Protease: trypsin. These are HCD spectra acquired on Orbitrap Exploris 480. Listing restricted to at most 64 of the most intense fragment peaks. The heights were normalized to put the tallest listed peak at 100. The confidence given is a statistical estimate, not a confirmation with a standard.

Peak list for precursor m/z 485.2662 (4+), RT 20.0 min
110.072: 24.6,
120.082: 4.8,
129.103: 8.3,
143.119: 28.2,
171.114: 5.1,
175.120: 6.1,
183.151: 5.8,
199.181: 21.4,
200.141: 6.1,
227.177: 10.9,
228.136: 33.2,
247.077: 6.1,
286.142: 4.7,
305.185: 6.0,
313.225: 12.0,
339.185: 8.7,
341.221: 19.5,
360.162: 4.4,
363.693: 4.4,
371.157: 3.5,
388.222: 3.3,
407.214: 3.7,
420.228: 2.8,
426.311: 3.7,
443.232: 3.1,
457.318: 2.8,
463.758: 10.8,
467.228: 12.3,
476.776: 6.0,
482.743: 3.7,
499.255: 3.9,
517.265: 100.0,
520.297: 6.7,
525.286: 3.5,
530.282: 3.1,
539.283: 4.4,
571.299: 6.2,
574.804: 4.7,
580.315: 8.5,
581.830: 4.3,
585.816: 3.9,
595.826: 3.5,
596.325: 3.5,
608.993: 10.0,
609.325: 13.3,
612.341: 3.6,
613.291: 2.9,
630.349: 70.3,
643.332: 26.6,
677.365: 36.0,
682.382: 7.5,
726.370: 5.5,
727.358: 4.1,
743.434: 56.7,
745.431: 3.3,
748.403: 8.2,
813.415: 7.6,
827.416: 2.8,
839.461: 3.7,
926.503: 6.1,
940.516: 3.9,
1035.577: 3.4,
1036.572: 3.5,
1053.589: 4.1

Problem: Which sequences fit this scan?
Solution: ILFRGHDITHAPIYER, confident

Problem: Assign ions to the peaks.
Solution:
110.072: Imm-H
120.082: Imm-F
175.120: y1+
199.181: a2+
227.177: b2+
339.185: y5++
420.228: b7++
443.232: y7++
467.228: y3+
476.776: b8++
571.299: y14+++
580.315: y4+
595.826: b10++
596.325: b10++ isotope
608.993: y15+++
609.325: y15+++ isotope
677.365: y5+
748.403: y6+
839.461: b7+
1035.577: b9-H2O+
1036.572: b9-NH3+
1053.589: b9+
Likely interfering peptide: GGIIIPDSAK, 2+, precursor 485.78. Ions: b3+ 228.136, y3+ 305.185, b4+ 341.221, y5+ 517.265, y6+ 630.349, y7+ 743.434